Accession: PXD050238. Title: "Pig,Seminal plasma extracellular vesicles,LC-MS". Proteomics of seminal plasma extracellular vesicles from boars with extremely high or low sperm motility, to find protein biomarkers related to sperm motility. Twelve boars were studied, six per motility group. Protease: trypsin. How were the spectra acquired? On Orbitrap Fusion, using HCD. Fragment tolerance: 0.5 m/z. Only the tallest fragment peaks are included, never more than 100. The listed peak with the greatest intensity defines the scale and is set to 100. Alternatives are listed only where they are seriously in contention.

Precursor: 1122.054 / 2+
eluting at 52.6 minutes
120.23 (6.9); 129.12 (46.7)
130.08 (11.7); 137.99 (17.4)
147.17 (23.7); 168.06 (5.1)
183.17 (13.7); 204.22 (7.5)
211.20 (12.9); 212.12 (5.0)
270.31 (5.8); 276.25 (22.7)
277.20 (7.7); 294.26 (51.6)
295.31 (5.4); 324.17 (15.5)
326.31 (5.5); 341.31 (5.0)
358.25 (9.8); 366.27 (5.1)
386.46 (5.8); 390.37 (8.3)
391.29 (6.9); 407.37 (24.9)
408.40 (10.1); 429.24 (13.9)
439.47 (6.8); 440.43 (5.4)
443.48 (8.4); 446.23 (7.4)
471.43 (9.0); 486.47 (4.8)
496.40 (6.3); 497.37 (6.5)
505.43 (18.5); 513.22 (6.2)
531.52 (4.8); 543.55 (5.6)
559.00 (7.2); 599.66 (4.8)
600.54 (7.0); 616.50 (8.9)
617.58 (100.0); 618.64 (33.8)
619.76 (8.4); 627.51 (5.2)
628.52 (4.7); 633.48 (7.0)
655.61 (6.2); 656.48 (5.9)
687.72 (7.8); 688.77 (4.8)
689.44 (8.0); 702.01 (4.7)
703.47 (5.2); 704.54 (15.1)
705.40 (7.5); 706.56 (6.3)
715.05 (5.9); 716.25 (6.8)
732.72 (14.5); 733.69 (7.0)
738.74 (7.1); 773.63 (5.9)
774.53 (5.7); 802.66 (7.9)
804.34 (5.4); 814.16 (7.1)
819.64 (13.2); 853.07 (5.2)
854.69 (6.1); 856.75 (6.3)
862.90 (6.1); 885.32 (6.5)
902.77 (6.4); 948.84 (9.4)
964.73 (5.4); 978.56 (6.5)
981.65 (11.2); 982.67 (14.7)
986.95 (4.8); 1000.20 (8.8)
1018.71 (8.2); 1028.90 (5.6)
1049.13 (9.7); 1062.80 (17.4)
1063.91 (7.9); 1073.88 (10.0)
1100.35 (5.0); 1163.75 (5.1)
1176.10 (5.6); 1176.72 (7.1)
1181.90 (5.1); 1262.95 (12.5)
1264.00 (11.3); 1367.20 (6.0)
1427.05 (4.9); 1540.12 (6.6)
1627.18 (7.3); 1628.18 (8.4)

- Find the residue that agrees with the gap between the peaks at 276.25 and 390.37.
  Observed difference: 114.12. Matching residue: asparagine (N). Residue mass: 114.04.

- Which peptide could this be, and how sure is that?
  FKNDQANYSLNTDDPLIFK
How sure: almost certain, 99%

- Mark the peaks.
  129.12: y1-H2O
147.17: y1
276.25: b2
294.26: y2
390.37: b3
407.37: y3
505.43: b4
599.66: y5-H2O
600.54: y5-NH3
616.50: b5-NH3
617.58: y5
618.64: y5 M+1
633.48: b5
704.54: b6
705.40: b6 M+1
732.72: y6
733.69: y6 M+1
948.84: y8
964.73: b8-NH3
981.65: b8
1062.80: y9
1063.91: y9 M+1
1163.75: b10-H2O
1181.90: b10
1262.95: y11
1264.00: y11 M+1
1540.12: y13

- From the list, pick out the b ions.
  b2, b3, b4, b5, b6, b8 and b10.